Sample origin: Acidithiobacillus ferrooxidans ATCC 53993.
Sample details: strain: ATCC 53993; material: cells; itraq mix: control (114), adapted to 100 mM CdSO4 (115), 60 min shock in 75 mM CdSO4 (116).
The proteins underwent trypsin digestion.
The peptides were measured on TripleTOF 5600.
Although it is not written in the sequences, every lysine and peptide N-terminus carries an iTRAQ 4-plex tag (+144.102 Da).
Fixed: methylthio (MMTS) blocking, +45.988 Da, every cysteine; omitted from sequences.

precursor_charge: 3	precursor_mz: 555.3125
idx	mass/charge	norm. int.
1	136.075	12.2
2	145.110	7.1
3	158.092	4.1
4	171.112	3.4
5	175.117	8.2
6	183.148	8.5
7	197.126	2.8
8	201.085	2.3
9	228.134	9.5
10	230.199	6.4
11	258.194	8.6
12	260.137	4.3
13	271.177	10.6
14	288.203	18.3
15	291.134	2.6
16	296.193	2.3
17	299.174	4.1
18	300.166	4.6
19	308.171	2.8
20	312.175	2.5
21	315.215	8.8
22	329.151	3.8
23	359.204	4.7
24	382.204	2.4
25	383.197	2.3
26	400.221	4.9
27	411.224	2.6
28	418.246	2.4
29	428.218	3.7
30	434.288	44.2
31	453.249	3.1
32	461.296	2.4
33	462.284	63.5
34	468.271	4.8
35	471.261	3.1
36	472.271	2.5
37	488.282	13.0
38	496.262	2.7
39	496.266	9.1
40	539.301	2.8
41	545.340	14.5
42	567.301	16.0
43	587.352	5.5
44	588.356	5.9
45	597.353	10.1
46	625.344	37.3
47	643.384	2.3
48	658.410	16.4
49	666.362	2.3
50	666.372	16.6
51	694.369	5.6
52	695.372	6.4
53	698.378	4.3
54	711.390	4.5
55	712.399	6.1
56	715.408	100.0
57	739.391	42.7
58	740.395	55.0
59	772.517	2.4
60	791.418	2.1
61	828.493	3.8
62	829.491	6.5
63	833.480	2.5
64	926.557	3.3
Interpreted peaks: 175.117 -> y(1) +R; 288.203 -> y(2) +L; 488.282 -> y(4) +AE; 587.352 -> y(5) +V; 715.408 -> y(7) +GA; 828.493 -> y(8) +I; 258.194 -> b(1) +L; 315.215 -> b(2) +G; 462.284 -> b(3) +F; 625.344 -> b(4) +Y; 739.391 -> b(5) +N; 158.092 -> y(1)-NH3; 271.177 -> y(2)-NH3; 400.221 -> y(3)-NH3; 471.261 -> y(4)-NH3; 698.378 -> y(7)-NH3; 666.362 -> y(12)-H2O^2+; 695.372 -> y(13)-NH3^2+; 230.199 -> a(1); 434.288 -> a(3); 597.353 -> a(4); 711.390 -> a(5); 171.112 -> int IG; 201.085 -> int AE; 228.134 -> int GAV; 299.174 -> int GAVA; 136.075 -> Imm-Y; 145.110 -> whole tag
First choice: LGFYNPIGAVAELR - 0.99
Modified residues: only the fixed ones
Elemental formula: C75[13C]3H122N19[15N]O20
Calculated monoisotopic mass: 1662.9215 Da
Error: -3.5 ppm
Share of listed intensity explained: 66%
Cleavages seen: 11 of 13
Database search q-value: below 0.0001
Protein's organism: Acidithiobacillus ferrooxidans
Neutral mass: 1662.916 Da